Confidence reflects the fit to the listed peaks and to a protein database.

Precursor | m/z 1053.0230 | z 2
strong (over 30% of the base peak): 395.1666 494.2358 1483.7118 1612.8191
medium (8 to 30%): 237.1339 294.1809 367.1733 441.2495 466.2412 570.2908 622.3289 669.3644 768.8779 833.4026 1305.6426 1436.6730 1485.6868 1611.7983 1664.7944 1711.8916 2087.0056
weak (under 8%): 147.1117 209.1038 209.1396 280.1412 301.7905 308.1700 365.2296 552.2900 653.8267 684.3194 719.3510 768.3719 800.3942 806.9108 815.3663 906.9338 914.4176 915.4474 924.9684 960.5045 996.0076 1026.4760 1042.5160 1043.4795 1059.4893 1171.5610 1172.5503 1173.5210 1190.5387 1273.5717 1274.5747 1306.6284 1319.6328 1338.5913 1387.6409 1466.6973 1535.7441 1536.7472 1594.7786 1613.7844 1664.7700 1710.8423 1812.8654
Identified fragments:
  147.1117 y1 +K
  294.1809 y2 +F
  441.2495 y3 +F
  570.2908 y4 +E
  669.3644 y5 +V
  800.3942 y6 +M
  1273.5717 y10
  1483.7118 y12 +PL
  1611.7983 y13 +K
  395.1666 b4
  494.2358 b5 +V
  622.3289 b6 +K
  1305.6426 b12
  1436.6730 b13 +M
  1535.7441 b14 +V
  768.3719 b14++
  1664.7944 b15 +E
  1466.6973 y12-NH3
  1594.7786 y13-NH3
  367.1733 a4
  466.2412 a5
  209.1038 AH internal
  209.1396 HV-CO internal
  237.1339 HV internal
  280.1412 AAH internal
  308.1700 AHV internal
  365.2296 HVK internal
  684.3194 PLTNEE internal
  1274.5747 y10 isotope
  1536.7472 b14 isotope
Potential peptides:
  DAAHVKPLTNEEMVEFFK, 98%
Modifications: none; Chemical formula: C95H145N23O29S; Theoretical neutral mass: 2104.0299 Da; Error: +0.7 ppm; Cleavages seen: 10 of 17; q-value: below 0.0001; Source protein: Uncharacterized protein (SMACR_12071, A0A8S8ZY69); Location: 1111-1128; Organism: Sordaria macrospora; Neutral mass: 2104.031 Da

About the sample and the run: This one is from Sordaria macrospora. Recorded for this sample: strain: R19027 (wild type); genotype: wild type; genome: PRJNA391581; material: mycelium; time: 7 days; medium: BMM liquid medium; method: trypsin digestion, pH 8. Digest: trypsin.